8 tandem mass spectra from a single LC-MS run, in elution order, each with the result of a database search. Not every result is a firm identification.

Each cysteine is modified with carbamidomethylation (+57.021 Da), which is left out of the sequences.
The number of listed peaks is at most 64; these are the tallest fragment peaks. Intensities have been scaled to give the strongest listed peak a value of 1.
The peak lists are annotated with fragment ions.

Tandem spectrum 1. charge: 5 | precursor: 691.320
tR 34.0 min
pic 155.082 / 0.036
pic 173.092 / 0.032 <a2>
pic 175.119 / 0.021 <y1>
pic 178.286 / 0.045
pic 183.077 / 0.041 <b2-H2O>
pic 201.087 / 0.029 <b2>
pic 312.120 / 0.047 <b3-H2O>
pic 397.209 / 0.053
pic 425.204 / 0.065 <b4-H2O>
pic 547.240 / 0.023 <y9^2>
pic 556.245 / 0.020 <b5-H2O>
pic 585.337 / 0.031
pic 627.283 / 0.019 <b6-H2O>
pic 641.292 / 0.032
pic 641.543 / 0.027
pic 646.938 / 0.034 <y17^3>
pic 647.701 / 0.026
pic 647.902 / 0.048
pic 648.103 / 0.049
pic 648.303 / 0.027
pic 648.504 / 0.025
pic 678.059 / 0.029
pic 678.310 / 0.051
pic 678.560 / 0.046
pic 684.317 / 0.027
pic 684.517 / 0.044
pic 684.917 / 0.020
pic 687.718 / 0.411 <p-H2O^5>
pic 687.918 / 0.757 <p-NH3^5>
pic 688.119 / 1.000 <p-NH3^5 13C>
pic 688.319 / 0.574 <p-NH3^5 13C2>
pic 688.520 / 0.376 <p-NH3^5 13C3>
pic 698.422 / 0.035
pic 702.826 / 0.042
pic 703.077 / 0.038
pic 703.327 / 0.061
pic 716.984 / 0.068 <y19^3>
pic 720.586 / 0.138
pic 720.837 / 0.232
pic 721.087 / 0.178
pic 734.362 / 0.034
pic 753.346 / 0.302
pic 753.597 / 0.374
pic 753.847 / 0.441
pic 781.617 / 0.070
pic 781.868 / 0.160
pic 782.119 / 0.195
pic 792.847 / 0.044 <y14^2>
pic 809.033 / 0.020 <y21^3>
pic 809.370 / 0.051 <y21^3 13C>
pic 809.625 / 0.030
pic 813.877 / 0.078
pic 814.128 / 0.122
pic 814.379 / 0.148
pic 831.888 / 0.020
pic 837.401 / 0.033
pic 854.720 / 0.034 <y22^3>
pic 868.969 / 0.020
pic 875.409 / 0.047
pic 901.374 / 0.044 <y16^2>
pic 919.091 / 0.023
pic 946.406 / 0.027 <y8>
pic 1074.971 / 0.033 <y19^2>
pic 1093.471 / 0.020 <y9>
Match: EAEIMAVFHYIPLHGCPAGEHFGEFHGEDR (highly likely)
Species: Escherichia coli
Neutral mass: 3451.564 Da

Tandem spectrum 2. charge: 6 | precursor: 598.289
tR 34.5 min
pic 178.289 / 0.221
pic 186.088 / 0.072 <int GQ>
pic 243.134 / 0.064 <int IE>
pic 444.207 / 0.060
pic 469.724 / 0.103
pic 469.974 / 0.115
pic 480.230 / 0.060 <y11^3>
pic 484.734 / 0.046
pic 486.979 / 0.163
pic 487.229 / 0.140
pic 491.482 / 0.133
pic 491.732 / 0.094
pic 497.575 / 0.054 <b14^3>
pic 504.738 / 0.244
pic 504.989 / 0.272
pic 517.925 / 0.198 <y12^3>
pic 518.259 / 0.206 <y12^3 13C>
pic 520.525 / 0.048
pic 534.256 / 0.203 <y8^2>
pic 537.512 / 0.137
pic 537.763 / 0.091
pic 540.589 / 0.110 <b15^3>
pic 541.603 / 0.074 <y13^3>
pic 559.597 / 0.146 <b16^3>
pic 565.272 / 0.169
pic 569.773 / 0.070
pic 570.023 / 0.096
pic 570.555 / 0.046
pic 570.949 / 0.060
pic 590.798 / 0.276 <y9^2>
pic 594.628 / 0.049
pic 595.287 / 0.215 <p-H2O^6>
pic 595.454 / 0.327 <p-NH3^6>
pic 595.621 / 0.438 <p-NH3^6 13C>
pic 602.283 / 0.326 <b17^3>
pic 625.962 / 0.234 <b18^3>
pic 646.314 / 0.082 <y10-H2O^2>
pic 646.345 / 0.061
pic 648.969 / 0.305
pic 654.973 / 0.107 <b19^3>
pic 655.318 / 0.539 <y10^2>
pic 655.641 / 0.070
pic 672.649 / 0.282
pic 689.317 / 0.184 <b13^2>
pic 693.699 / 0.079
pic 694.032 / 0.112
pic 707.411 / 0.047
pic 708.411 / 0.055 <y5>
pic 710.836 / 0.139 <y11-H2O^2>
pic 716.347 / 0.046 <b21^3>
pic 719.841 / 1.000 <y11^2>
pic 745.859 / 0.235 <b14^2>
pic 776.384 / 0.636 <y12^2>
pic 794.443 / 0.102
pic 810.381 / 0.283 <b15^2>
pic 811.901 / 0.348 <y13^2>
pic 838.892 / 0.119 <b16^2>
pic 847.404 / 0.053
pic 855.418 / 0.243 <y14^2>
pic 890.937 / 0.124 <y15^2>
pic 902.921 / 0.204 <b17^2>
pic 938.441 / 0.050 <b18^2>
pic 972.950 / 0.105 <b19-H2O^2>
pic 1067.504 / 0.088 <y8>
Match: DKHMTADAAAHEVIEGQASALEELDDEYLKER (highly likely)
Species: Escherichia coli
Neutral mass: 3583.690 Da

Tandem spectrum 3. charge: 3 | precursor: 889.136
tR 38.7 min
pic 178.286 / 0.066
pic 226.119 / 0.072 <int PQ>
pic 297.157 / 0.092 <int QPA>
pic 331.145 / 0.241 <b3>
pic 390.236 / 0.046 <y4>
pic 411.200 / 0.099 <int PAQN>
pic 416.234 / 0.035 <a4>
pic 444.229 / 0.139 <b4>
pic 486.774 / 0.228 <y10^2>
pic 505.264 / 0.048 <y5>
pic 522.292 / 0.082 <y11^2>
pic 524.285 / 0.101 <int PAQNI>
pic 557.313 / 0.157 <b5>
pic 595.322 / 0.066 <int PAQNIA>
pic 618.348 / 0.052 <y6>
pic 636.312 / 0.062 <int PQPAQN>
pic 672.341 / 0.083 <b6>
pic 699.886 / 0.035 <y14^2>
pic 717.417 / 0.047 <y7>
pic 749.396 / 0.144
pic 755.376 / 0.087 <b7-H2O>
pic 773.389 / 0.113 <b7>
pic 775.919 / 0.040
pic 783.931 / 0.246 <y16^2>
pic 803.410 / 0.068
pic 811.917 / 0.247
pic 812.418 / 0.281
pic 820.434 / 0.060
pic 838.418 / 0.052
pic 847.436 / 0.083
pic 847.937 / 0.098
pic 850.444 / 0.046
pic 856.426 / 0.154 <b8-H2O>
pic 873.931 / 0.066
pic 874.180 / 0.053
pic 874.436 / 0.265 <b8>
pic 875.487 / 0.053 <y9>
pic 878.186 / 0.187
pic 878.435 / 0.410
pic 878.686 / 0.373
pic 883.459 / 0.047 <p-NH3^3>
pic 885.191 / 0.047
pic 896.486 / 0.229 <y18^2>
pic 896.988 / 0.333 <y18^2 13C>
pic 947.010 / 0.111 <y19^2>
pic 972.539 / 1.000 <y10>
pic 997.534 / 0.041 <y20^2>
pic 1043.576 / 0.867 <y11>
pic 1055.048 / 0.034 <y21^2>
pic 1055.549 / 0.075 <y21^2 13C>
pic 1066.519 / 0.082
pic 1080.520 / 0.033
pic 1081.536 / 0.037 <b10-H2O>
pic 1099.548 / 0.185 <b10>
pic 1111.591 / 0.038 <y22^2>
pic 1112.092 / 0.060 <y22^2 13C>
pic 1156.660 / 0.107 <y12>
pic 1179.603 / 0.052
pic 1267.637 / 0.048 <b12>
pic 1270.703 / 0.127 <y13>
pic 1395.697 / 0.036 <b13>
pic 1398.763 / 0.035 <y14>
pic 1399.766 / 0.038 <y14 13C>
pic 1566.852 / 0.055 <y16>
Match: MAQILDTTPQPAQNIAPSAVIDATAK (almost certain)
Species: Escherichia coli
Neutral mass: 2664.386 Da

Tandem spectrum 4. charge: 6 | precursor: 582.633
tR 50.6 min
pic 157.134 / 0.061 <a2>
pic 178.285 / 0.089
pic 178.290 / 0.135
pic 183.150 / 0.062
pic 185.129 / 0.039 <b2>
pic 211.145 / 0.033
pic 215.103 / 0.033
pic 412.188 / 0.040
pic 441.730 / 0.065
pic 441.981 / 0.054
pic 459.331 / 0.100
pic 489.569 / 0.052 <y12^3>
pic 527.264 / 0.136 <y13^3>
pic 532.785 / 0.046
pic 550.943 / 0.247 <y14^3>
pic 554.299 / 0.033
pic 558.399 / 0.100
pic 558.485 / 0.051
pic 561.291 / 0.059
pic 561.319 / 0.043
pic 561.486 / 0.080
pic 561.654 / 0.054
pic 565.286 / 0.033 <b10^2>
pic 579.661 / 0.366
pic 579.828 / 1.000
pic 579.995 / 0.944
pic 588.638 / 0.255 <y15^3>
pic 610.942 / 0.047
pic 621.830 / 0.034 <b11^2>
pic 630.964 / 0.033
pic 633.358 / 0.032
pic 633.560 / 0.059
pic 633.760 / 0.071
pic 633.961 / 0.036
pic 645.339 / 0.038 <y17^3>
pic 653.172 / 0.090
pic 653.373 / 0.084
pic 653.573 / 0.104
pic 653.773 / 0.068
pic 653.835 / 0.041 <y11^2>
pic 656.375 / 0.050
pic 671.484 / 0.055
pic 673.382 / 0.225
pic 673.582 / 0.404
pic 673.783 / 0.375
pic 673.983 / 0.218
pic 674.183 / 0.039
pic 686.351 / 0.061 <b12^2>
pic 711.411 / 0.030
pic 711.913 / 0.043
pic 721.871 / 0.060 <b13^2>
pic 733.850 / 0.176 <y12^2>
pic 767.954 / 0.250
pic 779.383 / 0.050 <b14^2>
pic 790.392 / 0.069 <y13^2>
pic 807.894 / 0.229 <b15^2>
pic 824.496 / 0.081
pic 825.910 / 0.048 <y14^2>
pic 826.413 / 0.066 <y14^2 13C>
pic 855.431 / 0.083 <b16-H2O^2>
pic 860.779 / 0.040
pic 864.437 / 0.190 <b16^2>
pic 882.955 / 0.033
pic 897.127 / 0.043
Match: ALDRDGKPFELEADGLLAICIQHEMDHLVGK (highly likely)
Species: Escherichia coli
Neutral mass: 3489.754 Da

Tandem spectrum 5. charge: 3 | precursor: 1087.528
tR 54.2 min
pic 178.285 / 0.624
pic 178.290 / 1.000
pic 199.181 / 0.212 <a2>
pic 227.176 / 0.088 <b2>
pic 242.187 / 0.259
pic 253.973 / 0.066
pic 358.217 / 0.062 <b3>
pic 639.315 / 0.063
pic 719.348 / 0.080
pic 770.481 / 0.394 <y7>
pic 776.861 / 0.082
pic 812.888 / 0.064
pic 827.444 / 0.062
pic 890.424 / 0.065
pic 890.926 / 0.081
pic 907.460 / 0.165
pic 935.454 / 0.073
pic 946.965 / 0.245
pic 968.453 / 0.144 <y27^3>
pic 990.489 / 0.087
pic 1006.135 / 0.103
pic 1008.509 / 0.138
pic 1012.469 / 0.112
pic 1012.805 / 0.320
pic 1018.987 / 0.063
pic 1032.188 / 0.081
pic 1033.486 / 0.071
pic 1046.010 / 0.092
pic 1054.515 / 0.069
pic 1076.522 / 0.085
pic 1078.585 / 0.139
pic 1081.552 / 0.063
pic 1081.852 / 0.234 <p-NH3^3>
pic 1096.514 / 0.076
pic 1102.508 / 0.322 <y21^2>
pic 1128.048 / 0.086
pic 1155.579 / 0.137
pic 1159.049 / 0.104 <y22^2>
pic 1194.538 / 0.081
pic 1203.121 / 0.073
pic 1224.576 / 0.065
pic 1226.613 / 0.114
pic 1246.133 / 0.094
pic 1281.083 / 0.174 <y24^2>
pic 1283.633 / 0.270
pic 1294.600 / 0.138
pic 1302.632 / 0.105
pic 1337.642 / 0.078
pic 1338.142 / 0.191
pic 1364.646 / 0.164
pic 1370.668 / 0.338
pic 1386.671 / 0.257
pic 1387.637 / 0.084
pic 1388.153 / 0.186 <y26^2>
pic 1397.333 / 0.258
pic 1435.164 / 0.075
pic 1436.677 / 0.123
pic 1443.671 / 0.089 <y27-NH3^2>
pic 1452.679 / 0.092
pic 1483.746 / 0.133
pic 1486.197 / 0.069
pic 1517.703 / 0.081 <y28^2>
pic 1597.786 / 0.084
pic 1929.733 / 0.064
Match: IIMQTLDELGYDVADAEDNGPDDPKIIDGK (highly likely)
Species: Escherichia coli
Neutral mass: 3259.562 Da

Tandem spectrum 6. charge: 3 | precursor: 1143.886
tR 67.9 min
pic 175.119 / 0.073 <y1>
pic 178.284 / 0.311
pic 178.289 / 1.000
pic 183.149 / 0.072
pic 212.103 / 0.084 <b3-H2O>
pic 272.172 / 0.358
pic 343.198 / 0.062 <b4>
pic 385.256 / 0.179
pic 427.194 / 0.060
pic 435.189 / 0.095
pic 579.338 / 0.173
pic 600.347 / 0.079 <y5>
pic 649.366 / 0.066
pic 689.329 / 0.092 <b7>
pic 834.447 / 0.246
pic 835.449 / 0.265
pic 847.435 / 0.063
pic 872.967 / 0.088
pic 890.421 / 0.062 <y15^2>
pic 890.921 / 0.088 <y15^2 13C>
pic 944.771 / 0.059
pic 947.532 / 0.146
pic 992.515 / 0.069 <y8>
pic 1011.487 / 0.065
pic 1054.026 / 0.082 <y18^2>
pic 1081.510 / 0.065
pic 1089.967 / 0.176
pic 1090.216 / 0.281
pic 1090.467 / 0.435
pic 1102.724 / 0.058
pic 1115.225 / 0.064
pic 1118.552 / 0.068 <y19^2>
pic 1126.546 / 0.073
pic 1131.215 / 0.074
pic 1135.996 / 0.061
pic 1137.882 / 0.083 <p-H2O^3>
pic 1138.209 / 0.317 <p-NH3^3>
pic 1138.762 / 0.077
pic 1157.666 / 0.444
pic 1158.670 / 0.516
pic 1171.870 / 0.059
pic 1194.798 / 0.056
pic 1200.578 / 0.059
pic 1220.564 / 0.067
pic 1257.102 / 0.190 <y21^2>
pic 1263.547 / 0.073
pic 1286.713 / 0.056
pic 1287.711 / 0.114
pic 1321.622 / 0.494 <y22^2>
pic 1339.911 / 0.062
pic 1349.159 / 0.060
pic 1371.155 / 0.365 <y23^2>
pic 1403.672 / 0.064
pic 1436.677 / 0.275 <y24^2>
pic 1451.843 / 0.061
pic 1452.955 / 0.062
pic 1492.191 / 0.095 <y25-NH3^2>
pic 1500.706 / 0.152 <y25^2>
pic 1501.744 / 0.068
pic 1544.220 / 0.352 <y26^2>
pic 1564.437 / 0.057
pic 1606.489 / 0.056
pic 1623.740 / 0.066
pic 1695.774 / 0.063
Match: ASALSQMVENYETLIFEAHSTDYQTPQSLR (highly likely)
Species: Escherichia coli
Neutral mass: 3428.636 Da

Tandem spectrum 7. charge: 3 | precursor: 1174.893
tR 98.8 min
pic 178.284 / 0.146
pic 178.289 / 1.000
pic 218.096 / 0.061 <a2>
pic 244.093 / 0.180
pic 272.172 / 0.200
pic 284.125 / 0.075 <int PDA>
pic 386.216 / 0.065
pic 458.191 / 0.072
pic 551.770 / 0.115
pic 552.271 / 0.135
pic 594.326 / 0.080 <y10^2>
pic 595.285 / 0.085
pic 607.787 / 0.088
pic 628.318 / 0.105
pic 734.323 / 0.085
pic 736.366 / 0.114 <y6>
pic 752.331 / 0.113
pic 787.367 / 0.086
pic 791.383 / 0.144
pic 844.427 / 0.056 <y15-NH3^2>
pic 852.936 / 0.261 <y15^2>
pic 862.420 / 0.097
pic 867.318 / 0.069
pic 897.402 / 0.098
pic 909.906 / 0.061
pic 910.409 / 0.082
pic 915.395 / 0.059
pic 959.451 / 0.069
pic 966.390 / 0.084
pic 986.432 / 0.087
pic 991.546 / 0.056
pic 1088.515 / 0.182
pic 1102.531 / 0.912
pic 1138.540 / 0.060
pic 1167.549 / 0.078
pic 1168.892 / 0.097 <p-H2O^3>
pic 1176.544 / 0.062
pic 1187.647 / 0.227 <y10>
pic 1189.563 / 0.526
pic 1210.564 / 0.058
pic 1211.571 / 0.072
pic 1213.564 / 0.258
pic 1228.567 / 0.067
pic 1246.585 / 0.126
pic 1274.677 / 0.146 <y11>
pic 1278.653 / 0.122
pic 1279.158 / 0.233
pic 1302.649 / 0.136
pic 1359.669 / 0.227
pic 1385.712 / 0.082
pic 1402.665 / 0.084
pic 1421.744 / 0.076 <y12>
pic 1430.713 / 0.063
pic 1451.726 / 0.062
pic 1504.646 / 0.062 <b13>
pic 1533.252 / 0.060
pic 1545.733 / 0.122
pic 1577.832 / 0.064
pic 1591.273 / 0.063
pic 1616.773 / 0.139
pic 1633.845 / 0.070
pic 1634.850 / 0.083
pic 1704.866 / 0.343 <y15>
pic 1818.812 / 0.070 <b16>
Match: NMPESPEIFEQAMSNLPDAFSPQLLFLDADR (about even)
Neutral mass: 3521.657 Da

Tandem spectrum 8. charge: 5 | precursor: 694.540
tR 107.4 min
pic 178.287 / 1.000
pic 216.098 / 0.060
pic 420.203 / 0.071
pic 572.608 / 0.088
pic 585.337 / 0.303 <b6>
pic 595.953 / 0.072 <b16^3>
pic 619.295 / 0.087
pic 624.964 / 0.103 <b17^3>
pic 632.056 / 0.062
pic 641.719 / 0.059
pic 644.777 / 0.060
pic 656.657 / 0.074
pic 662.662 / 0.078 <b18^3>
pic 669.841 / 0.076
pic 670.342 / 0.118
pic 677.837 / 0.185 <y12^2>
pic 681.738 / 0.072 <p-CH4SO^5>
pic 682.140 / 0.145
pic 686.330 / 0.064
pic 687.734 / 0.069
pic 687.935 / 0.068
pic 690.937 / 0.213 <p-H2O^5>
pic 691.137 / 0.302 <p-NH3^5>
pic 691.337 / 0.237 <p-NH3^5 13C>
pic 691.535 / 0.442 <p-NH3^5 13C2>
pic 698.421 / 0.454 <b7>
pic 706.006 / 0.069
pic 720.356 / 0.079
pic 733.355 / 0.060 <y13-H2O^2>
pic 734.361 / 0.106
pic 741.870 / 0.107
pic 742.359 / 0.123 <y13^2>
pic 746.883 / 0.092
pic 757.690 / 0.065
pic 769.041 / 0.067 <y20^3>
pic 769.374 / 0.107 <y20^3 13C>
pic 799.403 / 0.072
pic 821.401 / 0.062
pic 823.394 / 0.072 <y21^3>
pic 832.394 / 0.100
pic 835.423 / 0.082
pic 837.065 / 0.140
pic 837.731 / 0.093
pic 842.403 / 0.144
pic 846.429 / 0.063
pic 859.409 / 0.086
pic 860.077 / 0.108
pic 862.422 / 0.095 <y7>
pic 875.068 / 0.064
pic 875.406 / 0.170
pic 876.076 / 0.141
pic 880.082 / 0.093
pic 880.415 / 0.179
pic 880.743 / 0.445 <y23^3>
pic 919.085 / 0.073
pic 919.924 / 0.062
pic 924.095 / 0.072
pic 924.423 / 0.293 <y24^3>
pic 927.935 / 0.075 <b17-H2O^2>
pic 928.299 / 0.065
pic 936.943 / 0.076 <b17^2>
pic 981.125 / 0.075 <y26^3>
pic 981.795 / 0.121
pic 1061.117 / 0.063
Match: KTNLAGLMDGYFHHEASIEGGQHLNVNVM[+15.9949]NR (more likely than not); KTNLAGLM[+15.9949]DGYFHHEASIEGGQHLNVNVMNR (less likely)
Positional isomers that this scan does not fully resolve.
Species: Escherichia coli
Neutral mass: 3467.664 Da

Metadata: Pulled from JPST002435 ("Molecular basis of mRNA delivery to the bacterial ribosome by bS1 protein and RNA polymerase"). The biological source of the sample is Escherichia coli. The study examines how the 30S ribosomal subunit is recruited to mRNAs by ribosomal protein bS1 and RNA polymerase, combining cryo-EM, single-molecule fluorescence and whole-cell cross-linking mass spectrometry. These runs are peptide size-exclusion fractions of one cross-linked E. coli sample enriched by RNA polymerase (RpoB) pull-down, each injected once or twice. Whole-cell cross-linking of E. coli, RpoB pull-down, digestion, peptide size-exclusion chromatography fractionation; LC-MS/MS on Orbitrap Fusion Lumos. Sample details: fraction: peptide SEC fraction 6. Proteolysis was carried out with trypsin. Acquisition: HCD on Orbitrap Fusion Lumos.